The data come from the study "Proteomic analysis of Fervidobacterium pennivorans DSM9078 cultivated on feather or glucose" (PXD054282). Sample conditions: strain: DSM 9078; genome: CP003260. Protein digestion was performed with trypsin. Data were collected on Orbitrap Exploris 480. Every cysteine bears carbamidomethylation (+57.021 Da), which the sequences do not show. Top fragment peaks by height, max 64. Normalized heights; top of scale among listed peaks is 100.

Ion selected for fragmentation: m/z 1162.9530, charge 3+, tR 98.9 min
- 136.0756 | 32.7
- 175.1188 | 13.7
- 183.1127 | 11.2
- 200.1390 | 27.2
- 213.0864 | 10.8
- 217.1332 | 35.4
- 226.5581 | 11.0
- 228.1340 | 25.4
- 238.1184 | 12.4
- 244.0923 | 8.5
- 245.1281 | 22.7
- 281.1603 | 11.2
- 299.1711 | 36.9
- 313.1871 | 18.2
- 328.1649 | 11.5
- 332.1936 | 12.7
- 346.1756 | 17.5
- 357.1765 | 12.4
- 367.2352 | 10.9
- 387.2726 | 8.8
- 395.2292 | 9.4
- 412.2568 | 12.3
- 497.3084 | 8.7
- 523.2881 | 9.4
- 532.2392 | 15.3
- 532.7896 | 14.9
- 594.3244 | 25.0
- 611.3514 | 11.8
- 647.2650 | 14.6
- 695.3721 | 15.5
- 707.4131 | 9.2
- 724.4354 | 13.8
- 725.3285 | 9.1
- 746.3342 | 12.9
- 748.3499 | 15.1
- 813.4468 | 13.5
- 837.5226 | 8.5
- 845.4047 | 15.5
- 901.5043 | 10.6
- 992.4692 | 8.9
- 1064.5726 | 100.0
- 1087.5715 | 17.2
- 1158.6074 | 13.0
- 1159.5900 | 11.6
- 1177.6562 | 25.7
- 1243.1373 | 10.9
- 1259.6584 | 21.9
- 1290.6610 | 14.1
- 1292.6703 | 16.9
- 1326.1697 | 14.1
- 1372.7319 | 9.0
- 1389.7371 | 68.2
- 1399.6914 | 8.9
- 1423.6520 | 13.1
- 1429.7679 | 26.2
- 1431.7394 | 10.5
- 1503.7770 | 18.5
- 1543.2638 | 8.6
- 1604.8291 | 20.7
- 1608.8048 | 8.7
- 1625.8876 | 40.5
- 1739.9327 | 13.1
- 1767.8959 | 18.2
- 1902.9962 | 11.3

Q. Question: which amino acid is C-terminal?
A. Lysine, written K.

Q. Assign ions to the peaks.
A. 1625.89 = y16, 299.17 = b3, 136.08 = imm(Y), 200.14 = a2, 1429.77 = y14, 228.13 = b2, 594.32 = b6-17, 1259.66 = y12, 313.19 = int AIQ, 1087.57 = y10, 724.44 = b7, 813.45 = y16(2+), 1739.93 = y17, 1158.61 = y11, 332.19 = y3, 357.18 = int IAGD, 412.26 = b4, 611.35 = b6, 1903.00 = y18, 281.16 = b3-18, 367.24 = int PVGL, 901.50 = y8, 395.23 = b4-17, 523.29 = b5-17, 707.41 = b7-17, 1372.73 = y13, 837.52 = b8, 244.09 = int AGD

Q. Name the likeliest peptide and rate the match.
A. QVAIQALIAGDIDYIYNPVGLTAGEAEQLKGQK, 99%